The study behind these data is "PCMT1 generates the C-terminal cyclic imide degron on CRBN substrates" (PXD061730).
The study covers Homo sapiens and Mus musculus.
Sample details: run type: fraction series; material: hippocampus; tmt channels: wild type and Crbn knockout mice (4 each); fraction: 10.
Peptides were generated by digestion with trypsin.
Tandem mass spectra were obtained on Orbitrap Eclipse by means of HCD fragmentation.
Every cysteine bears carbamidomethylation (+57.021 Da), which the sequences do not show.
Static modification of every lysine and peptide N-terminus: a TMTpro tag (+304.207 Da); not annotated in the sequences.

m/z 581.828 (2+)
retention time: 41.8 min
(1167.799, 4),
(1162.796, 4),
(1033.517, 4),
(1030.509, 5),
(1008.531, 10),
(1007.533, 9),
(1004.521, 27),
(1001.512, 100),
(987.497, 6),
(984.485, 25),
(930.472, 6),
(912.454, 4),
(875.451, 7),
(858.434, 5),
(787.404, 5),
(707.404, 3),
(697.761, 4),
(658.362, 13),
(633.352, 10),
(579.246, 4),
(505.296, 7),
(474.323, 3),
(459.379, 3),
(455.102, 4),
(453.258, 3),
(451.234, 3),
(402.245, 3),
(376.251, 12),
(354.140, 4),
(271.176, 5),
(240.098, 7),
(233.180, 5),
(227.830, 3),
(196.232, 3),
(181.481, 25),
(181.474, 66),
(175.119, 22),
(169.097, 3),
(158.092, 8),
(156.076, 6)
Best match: AEQQGGLR (0.99)
Modifications: only the fixed ones; Chemical formula: C42[13C]7H84N14[15N]2O16; Intensity explained: 22%; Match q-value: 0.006; Protein match: Sperm-associated antigen 1 (Spag1, Q80ZX8); Position in protein: 401-408; Organism: Mus musculus
Peak annotations: 158.092 [y1-NH3]; 175.119 [y1]; 271.176 [y2-NH3]; 376.251 [b1]; 402.245 [y4]; 505.296 [b2]; 633.352 [b3]; 658.362 [y6]; 787.404 [y7]; 858.434 [b6-NH3]; 875.451 [b6]